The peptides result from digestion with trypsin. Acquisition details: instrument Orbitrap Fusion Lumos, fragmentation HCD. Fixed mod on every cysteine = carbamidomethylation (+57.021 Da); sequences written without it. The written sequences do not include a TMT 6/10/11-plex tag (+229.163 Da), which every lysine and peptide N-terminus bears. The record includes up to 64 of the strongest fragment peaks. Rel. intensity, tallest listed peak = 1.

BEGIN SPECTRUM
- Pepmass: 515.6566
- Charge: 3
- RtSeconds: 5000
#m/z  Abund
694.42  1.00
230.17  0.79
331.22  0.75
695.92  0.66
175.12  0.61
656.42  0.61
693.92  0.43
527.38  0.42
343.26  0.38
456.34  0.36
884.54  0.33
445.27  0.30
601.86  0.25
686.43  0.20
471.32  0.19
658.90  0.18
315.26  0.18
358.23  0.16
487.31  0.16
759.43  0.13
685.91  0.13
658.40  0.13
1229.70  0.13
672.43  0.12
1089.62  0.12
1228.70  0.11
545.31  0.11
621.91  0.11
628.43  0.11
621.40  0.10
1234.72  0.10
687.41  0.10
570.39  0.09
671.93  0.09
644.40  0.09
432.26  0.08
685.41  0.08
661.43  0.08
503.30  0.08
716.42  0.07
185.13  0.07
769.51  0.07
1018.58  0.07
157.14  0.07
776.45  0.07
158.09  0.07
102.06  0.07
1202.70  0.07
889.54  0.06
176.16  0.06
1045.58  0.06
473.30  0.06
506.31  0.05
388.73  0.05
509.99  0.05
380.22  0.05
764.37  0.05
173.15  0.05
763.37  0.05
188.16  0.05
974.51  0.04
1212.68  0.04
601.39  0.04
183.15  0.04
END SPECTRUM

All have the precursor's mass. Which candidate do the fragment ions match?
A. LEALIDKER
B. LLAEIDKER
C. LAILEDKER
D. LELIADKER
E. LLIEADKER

B, which is LLAEIDKER.

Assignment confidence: very high
Fragment annotation: 230.17 [intact tag], 331.22 [y3²⁺], 175.12 [y1], 656.42 [b4], 527.38 [b3], 343.26 [b1], 456.34 [b2], 884.54 [b6], 445.27 [y5²⁺], 601.86 [y8²⁺], 315.26 [a1], 487.31 [internal KE], 759.43 [y4-NH3], 1089.62 [y7], 545.31 [y7²⁺], 621.91 [b7²⁺ iso1], 628.43 [a4], 621.40 [b7²⁺], 644.40 [y3-NH3], 661.43 [y3], 185.13 [internal LA], 769.51 [b5], 1018.58 [y6], 157.14 [internal LA-CO], 776.45 [y4], 158.09 [y1-NH3], 102.06 [E immonium], 1202.70 [y8], 889.54 [y5], 473.30 [internal DK], 388.73 [y4²⁺], 380.22 [y4-NH3²⁺]